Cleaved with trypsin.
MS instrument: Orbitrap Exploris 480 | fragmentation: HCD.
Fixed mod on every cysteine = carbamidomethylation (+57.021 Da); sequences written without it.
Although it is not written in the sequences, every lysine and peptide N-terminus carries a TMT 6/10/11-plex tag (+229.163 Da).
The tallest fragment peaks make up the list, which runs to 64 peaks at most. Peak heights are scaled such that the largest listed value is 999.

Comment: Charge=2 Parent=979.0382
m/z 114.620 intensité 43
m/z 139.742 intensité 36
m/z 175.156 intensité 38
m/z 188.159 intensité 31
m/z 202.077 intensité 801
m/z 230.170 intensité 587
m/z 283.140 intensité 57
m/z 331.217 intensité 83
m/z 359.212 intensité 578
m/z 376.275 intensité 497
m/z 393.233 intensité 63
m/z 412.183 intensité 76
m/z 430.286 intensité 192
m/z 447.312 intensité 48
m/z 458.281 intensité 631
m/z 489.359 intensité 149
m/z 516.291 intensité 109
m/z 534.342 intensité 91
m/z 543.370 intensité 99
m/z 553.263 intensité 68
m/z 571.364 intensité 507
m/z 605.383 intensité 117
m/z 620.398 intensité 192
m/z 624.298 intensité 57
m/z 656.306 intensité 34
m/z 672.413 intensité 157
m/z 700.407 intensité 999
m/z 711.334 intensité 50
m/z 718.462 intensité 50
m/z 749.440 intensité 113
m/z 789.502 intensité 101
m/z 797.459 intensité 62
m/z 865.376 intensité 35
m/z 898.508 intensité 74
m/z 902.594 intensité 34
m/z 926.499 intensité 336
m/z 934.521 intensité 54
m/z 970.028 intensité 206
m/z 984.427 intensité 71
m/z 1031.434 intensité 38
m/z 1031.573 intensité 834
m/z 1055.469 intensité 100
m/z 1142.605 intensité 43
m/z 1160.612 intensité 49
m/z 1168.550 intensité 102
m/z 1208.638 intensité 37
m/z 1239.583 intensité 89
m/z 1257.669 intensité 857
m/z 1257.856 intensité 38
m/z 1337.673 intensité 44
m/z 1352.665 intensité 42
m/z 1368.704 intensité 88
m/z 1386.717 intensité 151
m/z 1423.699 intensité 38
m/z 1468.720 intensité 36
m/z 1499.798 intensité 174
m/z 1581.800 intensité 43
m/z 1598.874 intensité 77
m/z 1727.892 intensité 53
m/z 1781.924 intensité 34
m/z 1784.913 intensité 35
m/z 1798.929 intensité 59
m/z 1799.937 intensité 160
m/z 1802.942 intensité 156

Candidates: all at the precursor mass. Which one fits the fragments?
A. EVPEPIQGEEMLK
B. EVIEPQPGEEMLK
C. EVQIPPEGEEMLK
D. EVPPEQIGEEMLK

Result: B, EVIEPQPGEEMLK. Series b and y, matched ions: 12 for A, 18 for B, 12 for C and 12 for D.

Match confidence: 99%
Annotated peaks: 230.170: whole tag, 283.140: internal QPG, 331.217: a1, 359.212: b1, 376.275: y1, 412.183: internal QPGE, 430.286: a2, 458.281: b2, 489.359: y2, 543.370: a3, 571.364: b3, 620.398: y3, 672.413: a4, 700.407: b4, 749.440: y4, 797.459: b5, 970.028: prec-H2O++, 1142.605: y8-H2O, 1160.612: y8, 1208.638: b9, 1257.669: y9, 1337.673: b10, 1368.704: y10-H2O, 1386.717: y10, 1468.720: b11, 1499.798: y11, 1581.800: b12, 1598.874: y12
Likely interfering peptide: YCASGSEAIAIASAK, 2+, precursor 979.03. Ions: 447.312: y2, 534.342: y3, 553.263: b2, 605.383: y4, 624.298: b3, 711.334: b4, 718.462: y5, 789.502: y6, 984.427: b7, 1055.469: b8, 1168.550: b9, 1239.583: b10, 1352.665: b11, 1423.699: b12